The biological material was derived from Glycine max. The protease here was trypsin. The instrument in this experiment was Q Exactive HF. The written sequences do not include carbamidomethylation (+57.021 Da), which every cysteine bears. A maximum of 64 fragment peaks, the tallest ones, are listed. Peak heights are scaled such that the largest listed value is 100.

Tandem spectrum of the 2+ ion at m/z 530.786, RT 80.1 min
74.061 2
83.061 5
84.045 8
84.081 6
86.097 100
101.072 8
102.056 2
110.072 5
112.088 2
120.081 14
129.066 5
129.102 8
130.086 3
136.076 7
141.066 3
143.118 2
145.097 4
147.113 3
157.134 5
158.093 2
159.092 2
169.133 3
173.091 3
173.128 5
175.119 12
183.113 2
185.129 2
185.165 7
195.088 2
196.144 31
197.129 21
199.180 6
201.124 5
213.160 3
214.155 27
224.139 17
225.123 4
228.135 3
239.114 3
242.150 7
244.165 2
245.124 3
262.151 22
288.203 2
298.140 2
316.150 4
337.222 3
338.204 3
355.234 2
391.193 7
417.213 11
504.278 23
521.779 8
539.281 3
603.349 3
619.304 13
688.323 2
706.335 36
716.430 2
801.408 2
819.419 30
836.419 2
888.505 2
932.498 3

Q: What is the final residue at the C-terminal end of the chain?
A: Residue: arginine (R).

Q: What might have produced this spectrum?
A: QLLSDLESR - 0.99

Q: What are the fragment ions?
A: 84.045 is imm. E-H2O; 86.097 is imm. L/I; 101.072 is a1; 102.056 is imm. E; 112.088 is imm. R-NH3; 158.093 is y1-NH3; 173.128 is internal LS-CO; 175.119 is y1; 183.113 is internal LS-H2O; 201.124 is internal LS; 214.155 is a2; 224.139 is b2-H2O; 225.123 is b2-NH3; 242.150 is b2; 245.124 is y2-NH3; 262.151 is y2; 298.140 is internal LSD-H2O; 316.150 is internal LSD; 337.222 is b3-H2O; 338.204 is b3-NH3; 355.234 is b3; 391.193 is y3; 504.278 is y4; 521.779 is prec-H2O++; 539.281 is b5-H2O; 619.304 is y5; 688.323 is y6-H2O; 706.335 is y6; 801.408 is y7-H2O; 819.419 is y7; 932.498 is y8

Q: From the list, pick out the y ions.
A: y1, y2, y3, y4, y5, y6, y7 and y8.